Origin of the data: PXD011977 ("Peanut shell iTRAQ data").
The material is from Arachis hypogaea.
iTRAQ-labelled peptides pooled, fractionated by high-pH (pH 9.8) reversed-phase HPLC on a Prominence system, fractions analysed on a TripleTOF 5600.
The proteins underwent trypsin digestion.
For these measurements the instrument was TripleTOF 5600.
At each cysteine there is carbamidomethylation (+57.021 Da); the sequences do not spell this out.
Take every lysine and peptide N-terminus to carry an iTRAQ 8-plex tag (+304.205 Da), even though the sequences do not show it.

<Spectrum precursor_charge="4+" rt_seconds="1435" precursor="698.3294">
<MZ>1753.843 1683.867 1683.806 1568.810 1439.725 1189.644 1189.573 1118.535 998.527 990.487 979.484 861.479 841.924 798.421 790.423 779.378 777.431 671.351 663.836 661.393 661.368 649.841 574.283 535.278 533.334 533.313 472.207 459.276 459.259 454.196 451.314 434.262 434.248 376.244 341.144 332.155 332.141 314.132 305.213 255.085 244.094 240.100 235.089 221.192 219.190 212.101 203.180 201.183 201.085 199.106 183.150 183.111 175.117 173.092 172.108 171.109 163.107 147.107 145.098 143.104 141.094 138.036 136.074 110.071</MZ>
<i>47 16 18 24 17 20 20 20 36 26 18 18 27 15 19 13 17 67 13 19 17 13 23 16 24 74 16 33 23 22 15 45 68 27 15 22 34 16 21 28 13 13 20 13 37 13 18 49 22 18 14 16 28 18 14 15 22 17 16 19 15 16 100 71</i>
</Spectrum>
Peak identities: 110.071 H immonium | 136.074 Y immonium | 235.089 y2 | 305.213 tag ion | 314.132 y3-H2O | 332.141 y3 | 341.144 int(DQP) | 434.262 b1 | 472.207 int(EVDQ) | 533.334 b2 | 661.393 b3 | 663.836 b9(2+) | 790.423 b4 | 841.924 b12(2+) | 990.487 b6 | 1439.725 b10 | 1568.810 b11 | 1753.843 b13
Sequences that fit:
  EVQEAEQAHLENAYAEVDQPTD - confident, 99%
Modified residues: only the fixed ones
Calculated monoisotopic mass: 2789.2935 Da
Error: -1.8 ppm
Explained intensity: 34%
Bonds covered: 12 of 21
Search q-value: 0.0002
From protein: Delta(24)-sterol reductase (Ahy_B03g067855, A0A445A7Z2)
Location: 546-567
Protein's organism: Arachis hypogaea
Order not shown by the fragments: A5-E6, Q7-H9, Y14-Q19, T21-D22